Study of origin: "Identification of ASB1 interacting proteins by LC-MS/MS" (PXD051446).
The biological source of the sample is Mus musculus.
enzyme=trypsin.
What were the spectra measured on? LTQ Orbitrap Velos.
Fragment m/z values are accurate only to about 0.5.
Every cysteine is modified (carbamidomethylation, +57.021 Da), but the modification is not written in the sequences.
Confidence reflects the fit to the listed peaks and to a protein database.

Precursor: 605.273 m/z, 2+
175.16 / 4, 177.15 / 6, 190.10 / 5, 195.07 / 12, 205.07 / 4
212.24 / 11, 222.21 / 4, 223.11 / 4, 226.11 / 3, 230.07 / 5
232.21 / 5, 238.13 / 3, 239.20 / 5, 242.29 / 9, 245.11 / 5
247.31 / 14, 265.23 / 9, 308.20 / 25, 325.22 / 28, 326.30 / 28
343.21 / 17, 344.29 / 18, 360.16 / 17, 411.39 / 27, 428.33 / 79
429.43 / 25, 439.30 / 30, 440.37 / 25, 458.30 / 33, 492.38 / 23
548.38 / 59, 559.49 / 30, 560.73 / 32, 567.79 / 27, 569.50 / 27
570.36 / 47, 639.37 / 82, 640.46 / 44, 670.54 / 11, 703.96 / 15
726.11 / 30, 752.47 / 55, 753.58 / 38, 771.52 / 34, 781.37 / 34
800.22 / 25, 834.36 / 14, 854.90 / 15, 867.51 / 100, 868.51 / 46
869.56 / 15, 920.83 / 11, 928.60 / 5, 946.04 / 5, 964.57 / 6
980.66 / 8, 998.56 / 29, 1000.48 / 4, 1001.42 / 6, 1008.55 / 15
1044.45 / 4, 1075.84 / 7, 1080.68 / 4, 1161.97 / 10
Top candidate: NPMDIFDMAR
Conf.: 0.99
Modified residues: none
Calculated mass: 1208.5318 Da
Matched intensity: 40%
Bonds covered: 8 of 9
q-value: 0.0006
Protein's organism: Mus musculus
Residues the ladder does not order: D7-M8
Peaks accounted for: y1 (175.16) | b2-NH3 (195.07) | b2 (212.24) | b3-H2O (325.22) | b3 (343.21) | b4 (458.30) | y4 (492.38) | y9++ (548.38) | y5 (639.37) | y5 M+1 (640.46) | y6 (752.47) | y7 (867.51) | y7 M+1 (868.51) | b8 (964.57) | y8 (998.56)